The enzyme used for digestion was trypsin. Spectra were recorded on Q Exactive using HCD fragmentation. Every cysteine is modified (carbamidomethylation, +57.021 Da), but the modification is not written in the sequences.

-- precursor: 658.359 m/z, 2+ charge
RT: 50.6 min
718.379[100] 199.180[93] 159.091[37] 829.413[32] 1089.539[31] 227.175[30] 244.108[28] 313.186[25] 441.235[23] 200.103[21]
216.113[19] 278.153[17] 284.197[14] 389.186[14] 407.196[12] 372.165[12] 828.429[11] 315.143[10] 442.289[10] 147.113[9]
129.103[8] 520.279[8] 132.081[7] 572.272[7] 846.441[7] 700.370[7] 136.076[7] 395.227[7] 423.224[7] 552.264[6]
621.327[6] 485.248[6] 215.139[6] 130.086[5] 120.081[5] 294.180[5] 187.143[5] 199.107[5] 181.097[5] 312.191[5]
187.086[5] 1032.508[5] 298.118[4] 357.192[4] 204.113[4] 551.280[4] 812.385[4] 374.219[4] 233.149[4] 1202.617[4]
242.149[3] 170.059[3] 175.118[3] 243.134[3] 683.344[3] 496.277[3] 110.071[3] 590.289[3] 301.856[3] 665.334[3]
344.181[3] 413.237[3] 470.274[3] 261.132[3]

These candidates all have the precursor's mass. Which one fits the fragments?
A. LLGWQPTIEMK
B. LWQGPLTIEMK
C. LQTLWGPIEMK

A, i.e. LLGWQPTIEMK. Looking at matched b and y ions, we get 13 for A, 7 for B and 6 for C.

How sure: secure, 99%
Fragment ions: 129.103 y1-H2O | 130.086 y1-NH3 | 147.113 y1 | 159.091 imm W | 181.097 PT-H2O internal | 187.143 TI-CO internal | 199.107 PT internal | 199.180 a2 | 215.139 TI internal | 216.113 GW-CO internal | 227.175 b2 | 243.134 IE internal | 244.108 GW internal | 278.153 y2 | 284.197 b3 | 294.180 PTI-H2O internal | 312.191 PTI internal | 315.143 WQ internal | 344.181 TIE internal | 357.192 LGW internal | 372.165 GWQ internal | 389.186 y3-H2O | 407.196 y3 | 441.235 PTIE internal | 470.274 b4 | 485.248 LGWQ internal | 520.279 y4 | 572.272 PTIEM internal | 621.327 y5 | 700.370 y6-H2O | 718.379 y6 | 828.429 y7-H2O | 829.413 y7-NH3 | 846.441 y7 | 1032.508 y8 | 1089.539 y9 | 1202.617 y10